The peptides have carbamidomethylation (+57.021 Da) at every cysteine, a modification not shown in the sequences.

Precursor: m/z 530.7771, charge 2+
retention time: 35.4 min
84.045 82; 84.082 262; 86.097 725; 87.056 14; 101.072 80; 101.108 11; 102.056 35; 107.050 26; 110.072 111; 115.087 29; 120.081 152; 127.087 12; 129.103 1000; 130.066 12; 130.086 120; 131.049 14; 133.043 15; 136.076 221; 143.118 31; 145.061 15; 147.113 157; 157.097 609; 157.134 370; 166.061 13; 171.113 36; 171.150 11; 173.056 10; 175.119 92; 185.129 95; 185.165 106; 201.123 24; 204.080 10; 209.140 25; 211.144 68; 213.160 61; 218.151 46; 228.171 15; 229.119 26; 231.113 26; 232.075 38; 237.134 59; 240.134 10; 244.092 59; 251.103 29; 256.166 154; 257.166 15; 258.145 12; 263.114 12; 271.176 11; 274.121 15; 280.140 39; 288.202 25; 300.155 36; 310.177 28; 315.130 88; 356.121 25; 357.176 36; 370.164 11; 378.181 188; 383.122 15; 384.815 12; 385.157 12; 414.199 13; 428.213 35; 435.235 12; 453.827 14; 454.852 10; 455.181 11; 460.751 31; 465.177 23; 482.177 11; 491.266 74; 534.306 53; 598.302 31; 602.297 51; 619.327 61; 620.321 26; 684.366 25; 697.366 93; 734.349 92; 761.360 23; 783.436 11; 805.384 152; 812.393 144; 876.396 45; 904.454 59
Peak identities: 84.045 imm(Q-NH3), 84.082 imm(K-NH3), 86.097 imm(L/I), 101.072 imm(Q), 101.108 imm(K), 129.103 a1, 130.086 y1-NH3, 133.043 imm(C(cam)), 143.118 int. VA-CO, 147.113 y1, 157.097 b1, 171.113 int. VA, 201.123 y2-NH3, 204.080 int. CA-CO, 218.151 y2, 228.171 a2, 232.075 int. CA, 244.092 int. DQ, 256.166 b2, 274.121 int. LC, 315.130 int. ADQ, 357.176 int. DQL, 378.181 y3, 414.199 int. VADQ, 428.213 int. ADQL, 491.266 y4, 602.297 y5-NH3, 619.327 y5, 734.349 y6, 805.384 y7, 904.454 y8
Sequence: [Carbamyl]-IVADQLCAK
Confidence in the match: very strong
Next best: nothing close
Elemental formula: C44H77N13O15S
Theoretical neutral mass: 1059.5383 Da
Error: +1.3 ppm
Explained intensity: 64%
Backbone bonds with an ion: 8 of 8
From protein: IST1 homolog (IST1, P53990)
Residues the ladder does not order: none

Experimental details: Species sampled: Homo sapiens. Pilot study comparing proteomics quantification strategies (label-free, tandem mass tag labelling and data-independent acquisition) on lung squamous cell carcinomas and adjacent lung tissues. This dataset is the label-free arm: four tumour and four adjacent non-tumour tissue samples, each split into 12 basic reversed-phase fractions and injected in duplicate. Conditions of this sample: material: lung tissue; clinical group: adjacent non-tumor lung; method: label-free LC-MS/MS, Q Exactive, basic reversed-phase fractionation; fraction: bRPLC fraction 10. Protease: trypsin. The data were collected using HCD fragmentation.